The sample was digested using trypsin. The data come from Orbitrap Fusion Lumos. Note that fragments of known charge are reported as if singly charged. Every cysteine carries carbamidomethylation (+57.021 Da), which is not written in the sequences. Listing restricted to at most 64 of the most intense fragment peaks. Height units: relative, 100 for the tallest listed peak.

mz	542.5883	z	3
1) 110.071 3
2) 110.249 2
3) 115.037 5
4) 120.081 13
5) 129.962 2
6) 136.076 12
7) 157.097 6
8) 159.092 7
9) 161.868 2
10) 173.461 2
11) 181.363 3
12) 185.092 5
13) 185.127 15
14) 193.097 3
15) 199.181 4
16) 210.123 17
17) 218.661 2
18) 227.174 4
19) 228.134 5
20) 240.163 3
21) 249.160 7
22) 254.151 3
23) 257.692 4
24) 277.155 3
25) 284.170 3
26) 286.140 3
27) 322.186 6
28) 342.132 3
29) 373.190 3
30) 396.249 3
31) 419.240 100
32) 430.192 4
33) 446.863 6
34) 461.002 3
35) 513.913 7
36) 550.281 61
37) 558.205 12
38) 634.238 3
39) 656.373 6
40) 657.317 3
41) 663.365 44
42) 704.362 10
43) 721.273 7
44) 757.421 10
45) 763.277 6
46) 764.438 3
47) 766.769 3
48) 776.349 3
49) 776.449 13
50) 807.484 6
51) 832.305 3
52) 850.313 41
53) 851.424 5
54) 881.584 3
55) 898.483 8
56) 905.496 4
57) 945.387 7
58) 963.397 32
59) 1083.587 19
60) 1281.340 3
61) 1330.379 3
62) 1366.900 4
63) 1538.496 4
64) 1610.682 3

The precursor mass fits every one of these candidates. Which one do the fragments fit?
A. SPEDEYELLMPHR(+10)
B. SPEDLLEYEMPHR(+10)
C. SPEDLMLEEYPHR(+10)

Answer: A, SPEDEYELLMPHR(+10).

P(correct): 99%
Annotated peaks: immonium H 110.071, immonium Y 136.076, a_2 157.097, b_2 185.092, y_1 185.127, internal LL-CO 199.181, y_3^2 210.123, internal LL 227.174, a_3 286.140, y_2 322.186, internal PED 342.132, y_3 419.240, y_4 550.281, b_5 558.205, internal PEDEY 634.238, y_5 663.365, b_6 721.273, internal PEDEYE 763.277, y_6 776.449, b_7-H2O 832.305, b_7 850.313, y_7 905.496, b_8-H2O 945.387, b_8 963.397